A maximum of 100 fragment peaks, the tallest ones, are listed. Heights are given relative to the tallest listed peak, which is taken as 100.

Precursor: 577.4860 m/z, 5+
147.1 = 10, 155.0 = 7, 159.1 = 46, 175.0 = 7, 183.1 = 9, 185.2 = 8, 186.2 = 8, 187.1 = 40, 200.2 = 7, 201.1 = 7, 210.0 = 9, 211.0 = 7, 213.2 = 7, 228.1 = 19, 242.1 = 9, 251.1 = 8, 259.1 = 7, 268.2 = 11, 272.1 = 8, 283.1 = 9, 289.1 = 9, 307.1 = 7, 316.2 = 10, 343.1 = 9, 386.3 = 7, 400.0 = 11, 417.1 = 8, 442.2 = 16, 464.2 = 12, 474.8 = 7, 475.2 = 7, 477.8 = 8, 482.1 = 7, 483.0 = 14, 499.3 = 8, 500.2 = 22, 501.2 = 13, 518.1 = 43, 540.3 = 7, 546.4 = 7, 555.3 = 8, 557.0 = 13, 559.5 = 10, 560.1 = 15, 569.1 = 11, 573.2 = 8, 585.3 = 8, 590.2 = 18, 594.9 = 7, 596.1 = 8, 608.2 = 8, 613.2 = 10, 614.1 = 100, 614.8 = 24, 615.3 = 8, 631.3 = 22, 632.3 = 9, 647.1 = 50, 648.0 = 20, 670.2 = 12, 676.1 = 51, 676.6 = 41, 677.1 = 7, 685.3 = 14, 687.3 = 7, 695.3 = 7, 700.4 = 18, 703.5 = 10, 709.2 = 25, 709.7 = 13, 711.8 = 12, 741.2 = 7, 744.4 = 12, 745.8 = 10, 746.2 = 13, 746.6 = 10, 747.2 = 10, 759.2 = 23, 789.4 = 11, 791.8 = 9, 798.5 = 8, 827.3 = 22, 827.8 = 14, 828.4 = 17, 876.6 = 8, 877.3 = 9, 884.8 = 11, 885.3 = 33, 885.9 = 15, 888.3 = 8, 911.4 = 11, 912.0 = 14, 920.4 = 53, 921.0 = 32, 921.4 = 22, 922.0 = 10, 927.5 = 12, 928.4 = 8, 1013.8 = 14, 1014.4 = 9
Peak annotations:
147.1 y1 +K
442.2 y4 +AHS
685.3 y6 +KD
798.5 y7 +L
585.3 y11^2+
791.8 y14^2+ +EQR
827.3 y15^2+ +A
885.3 y16^2+ +D
920.4 y17^2+ +A
647.1 y18^3+ +V
1013.8 y19^2+ +S
676.1 y19^3+
289.1 b2 +QC[Carbamidomethyl]
417.1 b3 +Q
518.1 b4 +T
631.3 b5 +L
759.2 b6 +Q
540.3 y5-NH3
500.2 b4-H2O
613.2 b5-H2O
741.2 b6-H2O
400.0 b3-NH3 or y7^2+
557.0 y5 or y10^2+
614.1 y17^3+ or b5-NH3
632.3 b5 iso1
Candidate peptides: {"QC[Carbamidomethyl]QTLQVSVADAEQRGENALKDAHSK": 0.99}
Formula: C117H195N39O44S
Intensity explained: 38%
Source protein: Keratin, type II cytoskeletal 4 (KRT4, P19013)
Position in protein: 375-400
Observed mass: 2882.394 Da
Residues whose order the peaks leave open: Q1-C2, E13-R15, G16-A19, K21-D22, A23-S25

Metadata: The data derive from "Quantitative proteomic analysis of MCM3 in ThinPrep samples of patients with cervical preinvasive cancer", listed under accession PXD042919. The sample was obtained from Homo sapiens. Sample details: material: cervical cytology cells (ThinPrep liquid-based sample); method: Orbitrap Fusion Lumos, DDA. Enzyme used for proteolysis: trypsin. Fragment masses are of low resolution, good to about 0.5 m/z.